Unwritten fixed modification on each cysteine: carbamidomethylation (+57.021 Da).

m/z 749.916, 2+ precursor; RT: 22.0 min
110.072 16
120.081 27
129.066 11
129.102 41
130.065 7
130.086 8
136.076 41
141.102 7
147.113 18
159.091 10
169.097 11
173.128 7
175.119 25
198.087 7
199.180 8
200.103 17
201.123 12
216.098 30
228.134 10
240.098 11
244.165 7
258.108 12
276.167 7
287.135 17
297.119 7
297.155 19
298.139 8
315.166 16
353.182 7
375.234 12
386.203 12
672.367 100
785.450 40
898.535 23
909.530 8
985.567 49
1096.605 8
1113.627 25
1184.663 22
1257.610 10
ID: VSQAQSLLPAEVTR
Probability correct: 0.99
Formula: C64H111N19O22
Calculated monoisotopic mass: 1497.8151 Da
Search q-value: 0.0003
Neutral mass: 1497.817 Da
Order not shown by the fragments: V1-Q3, P9-E11
Peaks accounted for: y1 175.119; y2 276.167; y3 375.234; y6 672.367; y7 785.450; y8 898.535; y9 985.567; y10 1113.627; y11 1184.663; b3 315.166; b4 386.203; y10-NH3 1096.605; b2-H2O 169.097; b3-H2O 297.155; b3-NH3 298.139; internal-SL-CO 173.128; internal-SQ-H2O 198.087; internal-QA 200.103; internal-SL 201.123; internal-SQ 216.098; internal-SQA 287.135

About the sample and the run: Proteolysis: trypsin. Instrument: Q Exactive; fragmentation: HCD.